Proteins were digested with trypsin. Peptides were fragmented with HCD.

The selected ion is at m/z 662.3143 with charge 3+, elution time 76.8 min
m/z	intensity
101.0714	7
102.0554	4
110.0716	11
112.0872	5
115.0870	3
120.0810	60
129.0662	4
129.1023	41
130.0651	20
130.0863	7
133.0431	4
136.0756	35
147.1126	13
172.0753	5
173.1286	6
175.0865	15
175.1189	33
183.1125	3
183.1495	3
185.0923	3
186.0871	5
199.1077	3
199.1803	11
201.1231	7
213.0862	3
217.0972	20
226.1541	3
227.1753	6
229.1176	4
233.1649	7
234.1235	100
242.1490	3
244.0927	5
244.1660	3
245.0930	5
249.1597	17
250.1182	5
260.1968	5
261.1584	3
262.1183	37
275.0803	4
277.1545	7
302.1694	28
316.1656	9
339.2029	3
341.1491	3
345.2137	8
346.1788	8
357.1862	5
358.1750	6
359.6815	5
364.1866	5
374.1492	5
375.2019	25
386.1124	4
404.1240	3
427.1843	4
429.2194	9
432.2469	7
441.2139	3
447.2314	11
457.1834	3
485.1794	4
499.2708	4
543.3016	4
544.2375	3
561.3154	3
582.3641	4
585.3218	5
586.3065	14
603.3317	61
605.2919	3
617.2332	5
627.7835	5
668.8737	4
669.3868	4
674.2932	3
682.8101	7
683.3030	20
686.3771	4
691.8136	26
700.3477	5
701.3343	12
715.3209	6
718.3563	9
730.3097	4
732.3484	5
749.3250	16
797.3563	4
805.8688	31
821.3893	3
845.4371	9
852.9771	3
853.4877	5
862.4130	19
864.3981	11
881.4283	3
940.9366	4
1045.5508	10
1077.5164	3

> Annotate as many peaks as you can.
175.1189 [y1+ +R], 603.3317 [y5+], 302.1694 [y5++], 718.3563 [y6+ +N[Deamidated]], 359.6815 [y6++], 881.4283 [y7+ +Y], 441.2139 [y7++], 627.7835 [y10++ +C[Carbamidomethyl]NV], 691.8136 [y11++ +Q], 749.3250 [y12++ +D], 805.8688 [y13++ +L], 862.4130 [y14++ +I], 262.1183 [b2+ +NF], 375.2019 [b3+ +I], 499.2708 [y4-NH3+], 585.3218 [y5-H2O+], 586.3065 [y5-NH3+], 700.3477 [y6-H2O+], 701.3343 [y6-NH3+], 864.3981 [y7-NH3+], 682.8101 [y11-H2O++], 683.3030 [y11-NH3++], 797.3563 [y13-NH3++], 245.0930 [b2-NH3+], 358.1750 [b3-NH3+], 234.1235 [a2+], 186.0871 [int. GQ], 199.1803 [int. IL-CO], 201.1231 [int. LD-CO], 227.1753 [int. IL], 229.1176 [int. LD], 233.1649 [int. FI-CO], 244.0927 [int. DQ], 261.1584 [int. FI], 275.0803 [int. C[Carbamidomethyl]N], 374.1492 [int. C[Carbamidomethyl]NV], 404.1240 [int. DQC[Carbamidomethyl]], 429.2194 [int. SGQR], 101.0714 [immonium Q], 112.0872 [immonium R-NH3], 120.0810 [immonium F], 133.0431 [immonium C(cam)], 136.0756 [immonium Y]

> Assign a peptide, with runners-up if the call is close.
NFILDQC[Carbamidomethyl]NVYN[Deamidated]SGQRR - 99%

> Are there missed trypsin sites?
The enzyme failed to cut after R15, giving a count of 1.

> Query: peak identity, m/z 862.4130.
That peak, m/z 862.4130, is y14++: the last 14 residues (ILDQCNVYNSGQRR), charge 2+.

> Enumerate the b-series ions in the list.
b2 and b3.